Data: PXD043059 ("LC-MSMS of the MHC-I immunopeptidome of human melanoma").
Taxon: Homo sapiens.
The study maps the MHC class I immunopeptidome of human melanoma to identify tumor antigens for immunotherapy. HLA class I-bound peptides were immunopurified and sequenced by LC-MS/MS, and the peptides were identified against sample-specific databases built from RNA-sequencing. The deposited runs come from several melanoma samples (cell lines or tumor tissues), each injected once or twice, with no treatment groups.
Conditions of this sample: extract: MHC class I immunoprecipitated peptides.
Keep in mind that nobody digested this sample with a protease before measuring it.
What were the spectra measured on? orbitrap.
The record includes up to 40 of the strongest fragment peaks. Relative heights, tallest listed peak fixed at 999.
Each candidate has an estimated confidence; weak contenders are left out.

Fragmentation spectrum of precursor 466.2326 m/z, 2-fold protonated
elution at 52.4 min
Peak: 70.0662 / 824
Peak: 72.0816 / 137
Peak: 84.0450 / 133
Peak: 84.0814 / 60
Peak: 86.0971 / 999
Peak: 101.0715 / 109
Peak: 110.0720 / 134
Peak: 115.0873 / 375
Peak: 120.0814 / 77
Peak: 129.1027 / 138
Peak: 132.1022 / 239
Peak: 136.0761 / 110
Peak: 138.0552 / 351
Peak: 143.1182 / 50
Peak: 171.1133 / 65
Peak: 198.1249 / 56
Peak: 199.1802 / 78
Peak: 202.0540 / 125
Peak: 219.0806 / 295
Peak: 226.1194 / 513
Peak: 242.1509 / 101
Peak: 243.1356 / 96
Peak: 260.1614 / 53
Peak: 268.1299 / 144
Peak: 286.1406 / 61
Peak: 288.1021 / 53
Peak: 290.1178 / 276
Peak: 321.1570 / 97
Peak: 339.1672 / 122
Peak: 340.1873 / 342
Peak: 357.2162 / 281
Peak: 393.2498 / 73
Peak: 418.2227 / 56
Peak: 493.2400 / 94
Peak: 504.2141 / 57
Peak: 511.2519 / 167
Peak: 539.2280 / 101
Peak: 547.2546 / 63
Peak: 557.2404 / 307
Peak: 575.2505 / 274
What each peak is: y1 +I 132.10 | y2 +Q 260.16 | y3 +P 357.22 | b2 +AM(ox) 219.08 | b3 +A 290.12 | b6 +PTS 575.25 | y2-H2O 242.15 | y2-NH3 243.14 | y3-NH3 340.19 | b3-CH4SO 226.12 | b6-CH4SO 511.25 | b6-H2O 557.24 | a6 547.25 | int PTS-H2O 268.13 | int PTS 286.14 | Imm-P 70.07 | Imm-Q-NH3 84.05 | Imm-L/I 86.10 | Imm-Q 101.07
Peptide matches:
- AM(ox)APTSPQI | 99%
Mods: oxidation on M2
Formula: C39H66N10O14S
Theoretical neutral mass: 930.4481 Da
Backbone bonds with an ion: 5 of 8
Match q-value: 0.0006
Source protein: Large ribosomal subunit protein bL9m (MRPL9, Q9BYD2)
Observed mass: 930.451 Da